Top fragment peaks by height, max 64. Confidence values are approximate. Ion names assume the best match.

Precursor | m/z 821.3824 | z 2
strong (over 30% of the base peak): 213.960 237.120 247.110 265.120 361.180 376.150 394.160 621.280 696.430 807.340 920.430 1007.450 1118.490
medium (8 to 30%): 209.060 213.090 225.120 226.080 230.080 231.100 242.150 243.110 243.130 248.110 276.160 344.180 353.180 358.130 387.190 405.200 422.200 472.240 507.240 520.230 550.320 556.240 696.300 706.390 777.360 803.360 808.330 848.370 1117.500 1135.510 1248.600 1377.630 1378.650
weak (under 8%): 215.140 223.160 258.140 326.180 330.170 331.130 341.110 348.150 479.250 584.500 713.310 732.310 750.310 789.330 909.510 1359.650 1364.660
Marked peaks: y2+ +EK (276.160) | y3+ +E (405.200) | y4+ +D (520.230) | y5+ +T (621.280) | y6+ +E (750.310) | y7+ +G (807.340) | y8+ +L (920.430) | y9+ +S (1007.450) | y10+ +Q (1135.510) | y11+ +L (1248.600) | y12+ +E (1377.630) | b2+ +YT (265.120) | b3+ +E (394.160) | b4+ +L (507.240) | y2-H2O+ (258.140) | y3-H2O+ (387.190) | y6-H2O+ (732.310) | y7-H2O+ (789.330) | y10-H2O+ (1117.500) | y10-NH3+ (1118.490) | y12-H2O+ (1359.650) | b2-H2O+ (247.110) | b3-H2O+ (376.150) | a2+ (237.120) | a4+ (479.250) | TE-H2O internal (213.090) | TE internal (231.100) | LQ internal (242.150) | TEL internal (344.180) | TELQ internal (472.240)
Sequences that fit:
1. YTELQSLGETDEEK	very high, 99%
Modifications: none
Calculated monoisotopic mass: 1640.7417 Da
Share of listed intensity explained: 62%
Bonds covered: 11 of 13
From protein: Small ribosomal subunit protein mS23 (Mrps23, D3ZIN7)
Location: 103-116
Organism: Rattus norvegicus
Precursor neutral mass: 1640.750 Da
Order not fixed by the main ion series: Y1-T2, E13-K14

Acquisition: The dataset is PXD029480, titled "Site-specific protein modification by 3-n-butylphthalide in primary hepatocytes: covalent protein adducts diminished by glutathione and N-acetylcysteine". The sample was prepared from Rattus norvegicus. The proteins underwent trypsin digestion. What were the spectra measured on? Q Exactive HF-X.